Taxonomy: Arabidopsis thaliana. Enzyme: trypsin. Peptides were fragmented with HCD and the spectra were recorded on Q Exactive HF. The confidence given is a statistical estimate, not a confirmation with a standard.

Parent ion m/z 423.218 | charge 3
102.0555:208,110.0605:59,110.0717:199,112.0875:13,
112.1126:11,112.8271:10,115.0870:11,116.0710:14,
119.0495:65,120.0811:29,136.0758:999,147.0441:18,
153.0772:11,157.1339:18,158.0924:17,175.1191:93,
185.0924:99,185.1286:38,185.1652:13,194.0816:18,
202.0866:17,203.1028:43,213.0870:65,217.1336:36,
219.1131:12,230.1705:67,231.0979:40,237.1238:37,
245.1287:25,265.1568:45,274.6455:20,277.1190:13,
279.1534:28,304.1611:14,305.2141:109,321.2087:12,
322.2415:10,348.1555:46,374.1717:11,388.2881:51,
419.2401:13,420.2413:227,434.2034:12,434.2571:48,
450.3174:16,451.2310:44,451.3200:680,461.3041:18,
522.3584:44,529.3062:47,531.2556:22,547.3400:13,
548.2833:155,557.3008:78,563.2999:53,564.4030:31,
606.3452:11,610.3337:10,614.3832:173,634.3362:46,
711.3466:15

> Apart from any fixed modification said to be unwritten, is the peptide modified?
Affirmative: a TMTpro tag on the N-terminus.

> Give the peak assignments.
175.1191 [y1], 304.1611 [y2], 451.2310 [y3], 548.2833 [y4], 274.6455 [y4++], 711.3466 [y5], 420.2413 [b1], 557.3008 [b2], 279.1534 [b2++], 158.0924 [y1-NH3], 434.2034 [y3-NH3], 531.2556 [y4-NH3], 529.3062 [a2], 217.1336 [int. PF-CO], 245.1287 [int. PF], 277.1190 [int. FE], 374.1717 [int. PFE], 102.0555 [imm(E)], 110.0717 [imm(H)], 112.0875 [imm(R-NH3)], 120.0811 [imm(F)], 136.0758 [imm(Y)], 305.2141 [intact tag]

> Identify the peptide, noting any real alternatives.
(+304.21)-DHYPFER (very high, 99%)

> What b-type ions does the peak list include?
b1 and b2.